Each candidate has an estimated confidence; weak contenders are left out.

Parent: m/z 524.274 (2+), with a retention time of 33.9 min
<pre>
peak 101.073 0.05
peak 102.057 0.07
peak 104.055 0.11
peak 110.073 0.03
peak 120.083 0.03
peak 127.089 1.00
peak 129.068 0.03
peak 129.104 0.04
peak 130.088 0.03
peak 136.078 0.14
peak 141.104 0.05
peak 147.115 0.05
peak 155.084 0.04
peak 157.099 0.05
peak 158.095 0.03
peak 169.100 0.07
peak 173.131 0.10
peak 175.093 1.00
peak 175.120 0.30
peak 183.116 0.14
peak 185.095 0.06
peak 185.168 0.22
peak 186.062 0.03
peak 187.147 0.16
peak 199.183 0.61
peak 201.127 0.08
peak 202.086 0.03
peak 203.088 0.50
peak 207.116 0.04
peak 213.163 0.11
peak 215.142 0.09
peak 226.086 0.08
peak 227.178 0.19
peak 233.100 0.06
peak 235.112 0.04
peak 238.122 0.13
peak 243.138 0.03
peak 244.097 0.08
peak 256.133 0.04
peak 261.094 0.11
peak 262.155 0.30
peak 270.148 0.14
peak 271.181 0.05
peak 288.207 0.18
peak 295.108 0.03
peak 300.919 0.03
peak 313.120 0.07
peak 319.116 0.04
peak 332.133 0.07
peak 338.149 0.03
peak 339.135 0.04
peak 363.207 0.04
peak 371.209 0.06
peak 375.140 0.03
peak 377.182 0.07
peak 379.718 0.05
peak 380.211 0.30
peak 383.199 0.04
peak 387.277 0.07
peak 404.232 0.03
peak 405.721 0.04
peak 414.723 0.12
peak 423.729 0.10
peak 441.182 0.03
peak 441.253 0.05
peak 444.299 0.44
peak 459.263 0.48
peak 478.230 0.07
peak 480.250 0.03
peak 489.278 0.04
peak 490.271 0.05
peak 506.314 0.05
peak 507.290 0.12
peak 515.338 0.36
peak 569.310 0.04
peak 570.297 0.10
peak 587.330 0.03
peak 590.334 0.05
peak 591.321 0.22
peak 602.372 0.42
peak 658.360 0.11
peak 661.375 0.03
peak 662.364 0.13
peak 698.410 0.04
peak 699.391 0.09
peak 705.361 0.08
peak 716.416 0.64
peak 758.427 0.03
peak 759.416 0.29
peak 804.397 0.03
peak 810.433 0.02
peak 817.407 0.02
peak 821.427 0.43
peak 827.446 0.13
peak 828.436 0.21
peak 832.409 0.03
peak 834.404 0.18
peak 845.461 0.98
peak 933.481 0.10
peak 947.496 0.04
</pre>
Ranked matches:
1. AMENSAGVLR - 99%
Modifications: none | Theoretical neutral mass: 1046.5179 Da | Explained intensity: 41% | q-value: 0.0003 | From protein: L-lactate dehydrogenase (ldh, A0A2X0QQL6) | Taxon: Brochothrix thermosphacta
Peak annotations: 175.120 (y1) | 288.207 (y2) | 387.277 (y3) | 444.299 (y4) | 515.338 (y5) | 602.372 (y6) | 716.416 (y7) | 845.461 (y8) | 203.088 (b2) | 332.133 (b3) | 158.095 (y1-NH3) | 271.181 (y2-NH3) | 698.410 (y7-H2O) | 699.391 (y7-NH3) | 827.446 (y8-H2O) | 828.436 (y8-NH3) | 414.723 (y8-NH3++) | 175.093 (a2) | 375.140 (int(MEN)) | 102.057 (imm E) | 104.055 (imm M)

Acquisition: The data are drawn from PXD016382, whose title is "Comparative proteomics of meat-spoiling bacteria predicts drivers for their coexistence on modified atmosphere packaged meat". Recorded for this sample: material: bacterial cells; medium: meat simulation medium; time: exponential growth phase. Cleaved with trypsin. The spectra come from Q Exactive HF-X, and fragmentation was by HCD.